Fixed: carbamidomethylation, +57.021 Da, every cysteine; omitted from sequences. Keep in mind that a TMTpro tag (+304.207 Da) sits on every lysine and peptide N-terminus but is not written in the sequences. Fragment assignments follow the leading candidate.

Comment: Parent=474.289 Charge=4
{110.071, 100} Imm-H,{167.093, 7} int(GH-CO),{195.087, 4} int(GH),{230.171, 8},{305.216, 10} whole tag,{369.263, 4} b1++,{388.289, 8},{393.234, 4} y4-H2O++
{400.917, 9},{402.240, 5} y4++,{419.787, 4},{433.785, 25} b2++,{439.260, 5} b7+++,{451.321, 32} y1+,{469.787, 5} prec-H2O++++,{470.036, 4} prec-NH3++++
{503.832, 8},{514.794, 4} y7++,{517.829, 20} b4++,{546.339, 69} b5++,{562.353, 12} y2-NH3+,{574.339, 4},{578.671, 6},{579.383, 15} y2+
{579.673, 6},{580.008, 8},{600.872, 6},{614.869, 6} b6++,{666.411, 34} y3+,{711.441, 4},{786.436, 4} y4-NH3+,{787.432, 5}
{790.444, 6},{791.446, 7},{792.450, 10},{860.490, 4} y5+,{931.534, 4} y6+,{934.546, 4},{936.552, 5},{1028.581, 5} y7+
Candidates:
  KEPAGHSQK (0.99)
Modifications: only the fixed ones
Theoretical neutral mass: 1893.1254 Da
Cleavages seen: 8 of 8
Protein: Protein RRP5 homolog (PDCD11, Q14690)
Protein positions: 620-628
Organism: Homo sapiens

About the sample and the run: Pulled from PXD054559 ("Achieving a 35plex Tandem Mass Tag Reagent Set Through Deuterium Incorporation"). Taxonomy: Homo sapiens. Recorded for this sample: material: cells. Digestion: trypsin. Spectra were acquired by HCD fragmentation.